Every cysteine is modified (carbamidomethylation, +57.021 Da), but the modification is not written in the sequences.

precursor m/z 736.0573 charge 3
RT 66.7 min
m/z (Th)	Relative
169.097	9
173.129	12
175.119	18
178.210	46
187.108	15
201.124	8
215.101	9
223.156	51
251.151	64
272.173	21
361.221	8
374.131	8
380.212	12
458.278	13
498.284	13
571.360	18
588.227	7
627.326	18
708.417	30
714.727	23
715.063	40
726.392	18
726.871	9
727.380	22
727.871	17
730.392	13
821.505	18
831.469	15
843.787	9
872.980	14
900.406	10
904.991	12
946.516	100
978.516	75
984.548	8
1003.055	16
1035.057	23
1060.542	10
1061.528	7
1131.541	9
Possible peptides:
#1 HLFM[+15.9949]GVVSLRSPSGEALHPR | strong
Elemental formula: C97H156N30O27S | Matched intensity: 59% | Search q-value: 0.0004 | Neutral mass: 2205.150 Da | Stretches of unproven order: G5-H18
Fragment annotation: y1+ at 175.119 | a2+ at 223.156 | b2+ at 251.151 | y2+ at 272.173 | b3-H2O+ at 380.212 | precursor-CH4SO+++ at 714.727 | precursor-CH4SO+++ iso1 at 715.063 | precursor-NH3+++ at 730.392 | y16++ at 831.469 | y17-CH4SO++ at 872.980 | y17++ at 904.991 | y18-CH4SO++ at 946.516 | y18++ at 978.516 | y19-CH4SO++ at 1003.055 | y19++ at 1035.057

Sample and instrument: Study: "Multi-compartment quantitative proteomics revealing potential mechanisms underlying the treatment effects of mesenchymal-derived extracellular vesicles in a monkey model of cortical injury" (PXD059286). The biological source of the sample is Macaca mulatta. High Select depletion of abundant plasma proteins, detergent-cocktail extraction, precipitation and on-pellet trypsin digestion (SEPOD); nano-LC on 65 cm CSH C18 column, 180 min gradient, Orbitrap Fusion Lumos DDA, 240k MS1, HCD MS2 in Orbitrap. Sample conditions: material: depleted plasma; health: cortical injury of primary motor cortex; time: 14 days after injury (before second infusion). Cleaved with trypsin. Recorded with HCD fragmentation (instrument: Orbitrap Fusion Lumos).